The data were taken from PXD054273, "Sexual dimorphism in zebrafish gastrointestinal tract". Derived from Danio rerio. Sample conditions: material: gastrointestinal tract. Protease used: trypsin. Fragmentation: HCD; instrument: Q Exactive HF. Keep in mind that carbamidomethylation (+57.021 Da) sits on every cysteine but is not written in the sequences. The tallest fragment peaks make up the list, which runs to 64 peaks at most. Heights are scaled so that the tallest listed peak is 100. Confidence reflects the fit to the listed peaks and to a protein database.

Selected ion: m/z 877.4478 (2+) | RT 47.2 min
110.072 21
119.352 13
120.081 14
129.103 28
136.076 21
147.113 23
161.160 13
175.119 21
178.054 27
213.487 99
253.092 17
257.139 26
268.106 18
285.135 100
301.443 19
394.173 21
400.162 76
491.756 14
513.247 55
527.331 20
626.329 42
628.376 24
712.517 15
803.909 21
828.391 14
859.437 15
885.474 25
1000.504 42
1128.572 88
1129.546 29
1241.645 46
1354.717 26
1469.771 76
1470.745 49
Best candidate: FHDLIQDEQTPAALR (secure)
Formula: C77H120N22O25 | Bonds covered: 10 of 14 | Protein: Acyl-coenzyme A oxidase (acox3, A0A8M1PGE7) | Neutral mass: 1752.881 Da
Explained peaks:
mz,ion
175.12,y1+
527.33,y5+
628.38,y6+
885.47,y8+
1000.50,y9+
1128.57,y10+
1241.65,y11+
1354.72,y12+
1469.77,y13+
803.91,y14++
285.14,b2+
400.16,b3+
513.25,b4+
626.33,b5+
491.76,y9-H2O++
257.14,a2+
253.09,HD internal
110.07,Imm-H
120.08,Imm-F